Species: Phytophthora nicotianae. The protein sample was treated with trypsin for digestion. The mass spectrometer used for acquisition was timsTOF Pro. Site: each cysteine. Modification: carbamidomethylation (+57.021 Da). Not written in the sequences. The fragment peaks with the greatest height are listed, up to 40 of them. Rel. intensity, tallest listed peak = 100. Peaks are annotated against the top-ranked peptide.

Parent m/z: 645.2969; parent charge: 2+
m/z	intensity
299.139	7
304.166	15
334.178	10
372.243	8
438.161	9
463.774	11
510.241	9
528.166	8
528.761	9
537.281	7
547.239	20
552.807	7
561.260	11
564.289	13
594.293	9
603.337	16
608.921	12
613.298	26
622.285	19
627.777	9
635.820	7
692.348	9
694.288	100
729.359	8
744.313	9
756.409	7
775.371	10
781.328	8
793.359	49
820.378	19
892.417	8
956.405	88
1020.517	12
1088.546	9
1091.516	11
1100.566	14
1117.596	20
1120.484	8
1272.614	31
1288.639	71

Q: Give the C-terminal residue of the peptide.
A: R, that is, arginine.

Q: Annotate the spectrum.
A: y2 = 304.166 | y5 = 547.239 | y6 = 694.288 | y7 = 793.359 | y8 = 956.405 | b3 = 334.178 | y7-CH4SO = 729.359 | y8-CH4SO = 892.417 | prec-CH4SO²⁺ = 613.298

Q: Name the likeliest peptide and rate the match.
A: GLYYVM[Oxidation]GADER (0.99)

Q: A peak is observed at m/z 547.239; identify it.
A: m/z: 547.239 | Ion: y5 | Description: the last 5 residues (GADER), charge 1+

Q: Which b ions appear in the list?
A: b3.